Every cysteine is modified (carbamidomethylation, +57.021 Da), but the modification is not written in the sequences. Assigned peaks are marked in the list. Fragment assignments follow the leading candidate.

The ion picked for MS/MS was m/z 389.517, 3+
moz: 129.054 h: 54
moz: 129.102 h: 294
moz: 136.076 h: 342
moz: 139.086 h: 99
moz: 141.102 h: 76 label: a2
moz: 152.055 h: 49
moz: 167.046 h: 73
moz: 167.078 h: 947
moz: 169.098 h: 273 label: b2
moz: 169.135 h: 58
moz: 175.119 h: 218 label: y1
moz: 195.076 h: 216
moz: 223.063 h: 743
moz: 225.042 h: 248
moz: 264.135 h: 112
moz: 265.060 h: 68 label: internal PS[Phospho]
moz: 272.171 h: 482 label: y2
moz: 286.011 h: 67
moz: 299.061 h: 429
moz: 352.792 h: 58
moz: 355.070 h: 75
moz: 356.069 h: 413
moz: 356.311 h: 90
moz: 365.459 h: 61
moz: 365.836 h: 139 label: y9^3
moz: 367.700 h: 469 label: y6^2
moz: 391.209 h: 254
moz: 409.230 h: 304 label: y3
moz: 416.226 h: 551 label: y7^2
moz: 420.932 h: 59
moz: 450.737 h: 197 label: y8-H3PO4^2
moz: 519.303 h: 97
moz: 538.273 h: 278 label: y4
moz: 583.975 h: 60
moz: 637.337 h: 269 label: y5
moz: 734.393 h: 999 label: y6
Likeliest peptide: APS[Phospho]PPVEHPR
Certainty: confident, 99%
Modifications: phosphorylation on S3; Calculated mass: 1165.5281 Da; Explained intensity: 47%; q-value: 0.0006; Protein: Proline and serine-rich protein 2 (PROSER2, Q86WR7); Residues: 177-186; Residues the ladder does not order: none

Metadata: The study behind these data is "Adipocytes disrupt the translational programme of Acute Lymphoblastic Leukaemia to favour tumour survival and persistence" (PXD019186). The biological material was derived from Homo sapiens. Enzymatic digestion was performed using trypsin. Which instrument? Q Exactive.